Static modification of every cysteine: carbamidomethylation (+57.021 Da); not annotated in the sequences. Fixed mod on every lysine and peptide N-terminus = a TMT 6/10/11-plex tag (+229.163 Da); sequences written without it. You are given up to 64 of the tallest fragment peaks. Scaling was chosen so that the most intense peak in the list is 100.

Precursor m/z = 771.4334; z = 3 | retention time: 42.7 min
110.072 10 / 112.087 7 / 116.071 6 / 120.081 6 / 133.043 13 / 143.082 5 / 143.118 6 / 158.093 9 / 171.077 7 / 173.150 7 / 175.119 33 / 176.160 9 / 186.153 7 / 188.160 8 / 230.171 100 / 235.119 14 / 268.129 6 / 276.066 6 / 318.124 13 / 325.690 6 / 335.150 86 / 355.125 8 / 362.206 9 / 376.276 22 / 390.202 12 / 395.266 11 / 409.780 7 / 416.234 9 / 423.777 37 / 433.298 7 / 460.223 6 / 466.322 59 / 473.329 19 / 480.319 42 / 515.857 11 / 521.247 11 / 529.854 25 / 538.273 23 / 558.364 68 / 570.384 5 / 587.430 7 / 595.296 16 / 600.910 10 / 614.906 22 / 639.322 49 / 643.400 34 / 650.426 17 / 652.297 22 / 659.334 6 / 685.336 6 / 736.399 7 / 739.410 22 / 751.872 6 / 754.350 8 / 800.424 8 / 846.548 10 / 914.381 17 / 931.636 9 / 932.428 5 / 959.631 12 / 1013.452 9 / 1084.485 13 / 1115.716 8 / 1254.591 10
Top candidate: KTTGLVGLAVCDTPHER
Posterior probability: 99%
Mods: only the fixed ones; Molecular formula: C94[13C]8H172N26[15N]2O30S; Theoretical neutral mass: 2311.2724 Da; Precursor mass error: +2.6 ppm; Explained intensity: 55%; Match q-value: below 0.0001; Source protein: NADH dehydrogenase [ubiquinone] 1 alpha subcomplex subunit 5 (Ndufa5, Q9CPP6)
Labelled peaks: 230.171 = tag ion; 558.364 = b7 2+; 639.322 = y5; 480.319 = b5 2+; 423.777 = b4 2+; 175.119 = y1; 529.854 = b6 2+; 538.273 = y4; 614.906 = b8 2+; 650.426 = b9 2+; 914.381 = y7; 235.119 = internal PH; 133.043 = immonium C(cam); 1084.485 = y9; 959.631 = b5; 395.266 = b3 2+; 521.247 = y4-NH3; 110.072 = immonium H; 846.548 = b4; 1254.591 = y11; 931.636 = a5; 158.093 = y1-NH3; 1013.452 = y8; 754.350 = y6; 1115.716 = b7; 112.087 = immonium R-NH3; 587.430 = b1; 276.066 = internal CD

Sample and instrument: Species sampled: Mus musculus. The sample: material: skeletal muscle. For digestion, trypsin was used. Data were collected on Q Exactive HF.